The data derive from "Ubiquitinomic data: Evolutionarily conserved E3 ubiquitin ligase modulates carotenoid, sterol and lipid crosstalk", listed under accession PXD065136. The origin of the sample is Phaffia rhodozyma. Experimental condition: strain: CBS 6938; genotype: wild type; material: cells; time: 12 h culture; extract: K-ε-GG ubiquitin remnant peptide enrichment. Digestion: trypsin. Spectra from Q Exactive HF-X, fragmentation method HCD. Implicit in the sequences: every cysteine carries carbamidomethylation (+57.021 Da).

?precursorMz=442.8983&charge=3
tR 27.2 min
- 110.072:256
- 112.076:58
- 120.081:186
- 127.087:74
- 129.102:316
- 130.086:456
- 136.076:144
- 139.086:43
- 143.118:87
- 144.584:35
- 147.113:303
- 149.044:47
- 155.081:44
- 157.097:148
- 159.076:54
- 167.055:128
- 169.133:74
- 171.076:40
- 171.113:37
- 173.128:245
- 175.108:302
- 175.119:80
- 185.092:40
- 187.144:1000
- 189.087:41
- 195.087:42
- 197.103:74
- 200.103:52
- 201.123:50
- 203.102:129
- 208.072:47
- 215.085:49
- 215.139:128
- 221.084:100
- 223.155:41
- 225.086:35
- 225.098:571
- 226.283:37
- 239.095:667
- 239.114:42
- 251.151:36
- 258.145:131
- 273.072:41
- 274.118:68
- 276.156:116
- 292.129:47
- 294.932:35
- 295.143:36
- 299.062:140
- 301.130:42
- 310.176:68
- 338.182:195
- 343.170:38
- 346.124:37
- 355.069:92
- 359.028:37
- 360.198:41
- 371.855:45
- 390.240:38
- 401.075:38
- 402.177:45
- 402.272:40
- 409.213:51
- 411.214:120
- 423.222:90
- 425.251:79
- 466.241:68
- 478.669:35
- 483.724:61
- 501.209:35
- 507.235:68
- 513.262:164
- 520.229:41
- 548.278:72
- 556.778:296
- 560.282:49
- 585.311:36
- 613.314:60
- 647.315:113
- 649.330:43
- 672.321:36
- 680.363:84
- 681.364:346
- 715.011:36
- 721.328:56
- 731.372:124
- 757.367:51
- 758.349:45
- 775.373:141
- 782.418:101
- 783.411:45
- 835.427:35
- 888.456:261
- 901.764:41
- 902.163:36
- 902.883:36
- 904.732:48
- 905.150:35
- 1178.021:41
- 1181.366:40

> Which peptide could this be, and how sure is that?
TLSHIQSHFEK 0.99

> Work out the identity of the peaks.
110.072 imm(H) | 120.081 imm(F) | 129.102 y1-18 | 130.086 y1-17 | 147.113 y1 | 187.144 a2 | 215.139 b2 | 258.145 y2-18 | 276.156 y2 | 338.182 int LSH | 409.213 y10^3 | 423.222 y3 | 466.241 int SHIQ | 501.209 int SHFE | 513.262 y8^2 | 556.778 y9^2 | 560.282 y4 | 613.314 y10^2 | 647.315 y5 | 757.367 y6-18 | 758.349 y6-17 | 775.373 y6 | 888.456 y7